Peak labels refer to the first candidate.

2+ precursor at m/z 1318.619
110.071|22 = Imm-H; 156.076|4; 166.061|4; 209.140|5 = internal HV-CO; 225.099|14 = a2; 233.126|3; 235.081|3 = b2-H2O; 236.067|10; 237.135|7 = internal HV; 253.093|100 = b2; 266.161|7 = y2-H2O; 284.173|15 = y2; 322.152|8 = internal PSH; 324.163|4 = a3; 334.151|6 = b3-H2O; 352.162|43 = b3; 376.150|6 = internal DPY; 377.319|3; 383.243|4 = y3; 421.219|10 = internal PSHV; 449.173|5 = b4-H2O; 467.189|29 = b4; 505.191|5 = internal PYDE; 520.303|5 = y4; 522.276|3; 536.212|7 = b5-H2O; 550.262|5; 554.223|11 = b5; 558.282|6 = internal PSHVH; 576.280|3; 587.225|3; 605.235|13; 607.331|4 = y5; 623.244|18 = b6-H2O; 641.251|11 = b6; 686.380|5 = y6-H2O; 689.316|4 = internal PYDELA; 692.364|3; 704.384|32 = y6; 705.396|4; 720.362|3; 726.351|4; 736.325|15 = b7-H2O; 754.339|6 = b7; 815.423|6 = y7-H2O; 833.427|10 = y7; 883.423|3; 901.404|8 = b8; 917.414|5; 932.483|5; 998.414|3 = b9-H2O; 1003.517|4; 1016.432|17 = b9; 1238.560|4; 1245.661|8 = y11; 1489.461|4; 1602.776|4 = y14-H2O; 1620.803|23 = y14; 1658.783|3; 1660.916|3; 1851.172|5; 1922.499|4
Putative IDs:
  DHVDSSLFDPYDELAVEPSHVHK, confident
PTMs: none | Chemical formula: C117H170N30O40 | Calculated mass: 2635.2191 Da | Share of listed intensity explained: 83% | Bonds covered: 15 of 22 | Precursor neutral mass: 2635.223 Da

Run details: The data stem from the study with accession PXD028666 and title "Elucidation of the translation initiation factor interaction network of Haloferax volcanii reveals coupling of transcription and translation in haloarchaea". Derived from Haloferax volcanii. Sample conditions: material: cytoplasmic extract, nickel affinity eluate; extract: His6-tag co-affinity isolation, tryptic digest. Proteins were digested with trypsin. For these measurements the instrument was LTQ Orbitrap Velos and fragmentation was done by HCD.